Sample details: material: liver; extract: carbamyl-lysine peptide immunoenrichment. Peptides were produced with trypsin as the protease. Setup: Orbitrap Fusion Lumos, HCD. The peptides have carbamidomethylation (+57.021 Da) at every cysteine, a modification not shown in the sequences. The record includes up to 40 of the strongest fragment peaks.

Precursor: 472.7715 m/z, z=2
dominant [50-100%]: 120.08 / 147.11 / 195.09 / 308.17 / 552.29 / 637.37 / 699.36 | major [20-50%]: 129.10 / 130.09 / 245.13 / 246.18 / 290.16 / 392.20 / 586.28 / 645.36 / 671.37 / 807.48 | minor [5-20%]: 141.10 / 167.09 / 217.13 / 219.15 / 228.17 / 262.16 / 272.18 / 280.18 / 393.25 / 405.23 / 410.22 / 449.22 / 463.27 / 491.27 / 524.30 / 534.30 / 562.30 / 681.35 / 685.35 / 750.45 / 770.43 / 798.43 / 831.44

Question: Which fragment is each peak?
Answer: 147.11 y(1) +K | 246.18 y(2) +V | 393.25 y(3) +F | 637.37 y(5) +PF | 750.45 y(6) +I | 807.48 y(7) +G | 195.09 b(2) +HG | 308.17 b(3) +I | 405.23 b(4) +P | 552.29 b(5) +F | 699.36 b(6) +F | 798.43 b(7) +V | 129.10 y(1)-H2O | 130.09 y(1)-NH3 | 228.17 y(2)-H2O | 290.16 b(3)-H2O | 681.35 b(6)-H2O | 167.09 a(2) | 280.18 a(3) | 524.30 a(5) | 671.37 a(6) | 770.43 a(7) | 217.13 internal PF-CO | 245.13 internal PF | 392.20 internal PFF | 491.27 internal PFFV | 120.08 imm. F

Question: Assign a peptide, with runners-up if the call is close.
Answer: HGIPFFVK [0.99]

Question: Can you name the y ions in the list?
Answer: y1, y2, y3, y5, y6 and y7.

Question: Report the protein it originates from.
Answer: Murinoglobulin-1 (Mug1, P28665), residues 351 to 358; number of other genes with the same peptide: 2.

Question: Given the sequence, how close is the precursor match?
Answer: With a calculated m/z of 472.7713, the error comes to +0.5 ppm.

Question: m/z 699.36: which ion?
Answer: The peak at m/z 699.36 comes from b(6), that is, the first 6 residues (HGIPFF), charge 1+.